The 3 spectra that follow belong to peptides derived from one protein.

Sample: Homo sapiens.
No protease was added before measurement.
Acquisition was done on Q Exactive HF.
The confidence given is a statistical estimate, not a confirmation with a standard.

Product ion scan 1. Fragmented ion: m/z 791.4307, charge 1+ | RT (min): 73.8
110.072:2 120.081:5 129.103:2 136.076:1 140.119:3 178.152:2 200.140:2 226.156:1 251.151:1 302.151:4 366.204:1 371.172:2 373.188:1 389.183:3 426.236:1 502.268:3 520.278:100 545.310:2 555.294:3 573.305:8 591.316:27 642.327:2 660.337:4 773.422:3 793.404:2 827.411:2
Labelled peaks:
ion	m/z
Imm-F	120.081
int. PGF	302.151
y3	366.204
int. APGF	373.188
int. PGFS	389.183
b5	426.236
y5-H2O	502.268
y5	520.278
a6	545.310
b6-H2O	555.294
b6	573.305
y6	591.316
b7-H2O	642.327
b7	660.337
precursor-H2O	773.422
Candidates:
#1 TVAPGFSL (firm)

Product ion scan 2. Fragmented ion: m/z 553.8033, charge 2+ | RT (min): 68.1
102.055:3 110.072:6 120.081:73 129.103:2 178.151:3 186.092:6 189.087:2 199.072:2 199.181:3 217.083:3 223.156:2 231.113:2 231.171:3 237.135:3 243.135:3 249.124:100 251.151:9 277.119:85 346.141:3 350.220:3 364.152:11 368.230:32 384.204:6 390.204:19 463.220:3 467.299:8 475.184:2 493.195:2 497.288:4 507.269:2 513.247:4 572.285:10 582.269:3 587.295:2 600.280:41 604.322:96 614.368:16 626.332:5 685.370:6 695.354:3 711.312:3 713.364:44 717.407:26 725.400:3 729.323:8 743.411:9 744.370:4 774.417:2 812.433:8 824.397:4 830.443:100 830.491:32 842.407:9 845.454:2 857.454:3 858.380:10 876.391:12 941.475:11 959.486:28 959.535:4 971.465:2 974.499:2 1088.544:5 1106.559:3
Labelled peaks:
ion	m/z
Imm-E	102.055
Imm-F	120.081
int. EI	243.135
a2	249.124
b2	277.119
b3	390.204
y4	507.269
y5-NH3	587.295
y5	604.322
y6	717.407
y7	830.491
y8	959.535
Candidates:
#1 FEILPGRQF (firm)
Another precursor seems to contribute: FESEFVHIV/2 at m/z 553.78, with y2 231.171, b3 364.152, y3 368.230, y4 467.299, b4 493.195, y5 614.368, y6 743.411, y7 830.443, b7 876.391, y8 959.486

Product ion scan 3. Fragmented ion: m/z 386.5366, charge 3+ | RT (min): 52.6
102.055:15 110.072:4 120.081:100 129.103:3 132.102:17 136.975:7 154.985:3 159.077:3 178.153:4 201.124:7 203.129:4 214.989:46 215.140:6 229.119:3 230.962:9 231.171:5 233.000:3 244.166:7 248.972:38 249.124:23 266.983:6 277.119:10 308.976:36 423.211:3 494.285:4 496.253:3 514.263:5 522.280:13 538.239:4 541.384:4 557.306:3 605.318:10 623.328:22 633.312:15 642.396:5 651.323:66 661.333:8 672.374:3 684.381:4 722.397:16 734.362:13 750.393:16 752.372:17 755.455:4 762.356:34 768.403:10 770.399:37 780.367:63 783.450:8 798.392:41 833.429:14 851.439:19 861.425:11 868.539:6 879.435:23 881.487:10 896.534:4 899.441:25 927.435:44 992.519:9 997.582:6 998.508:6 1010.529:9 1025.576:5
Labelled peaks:
ion	m/z
Imm-E	102.055
Imm-H	110.072
Imm-F	120.081
y1	132.102
y2	231.171
a2	249.124
b2	277.119
int. RHE	423.211
int. ELDR	514.263
int. LDRH	522.280
int. DRHE	538.239
b5	661.333
y6-H2O	750.393
y6	768.403
a6	770.399
b6	798.392
y7	881.487
a7	899.441
b7	927.435
y8-H2O	992.519
y8	1010.529
Candidates:
#1 FELDRHEVI (firm)

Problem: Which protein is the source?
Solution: 3'-5' exoribonuclease HELZ2 (HELZ2, Q9BYK8).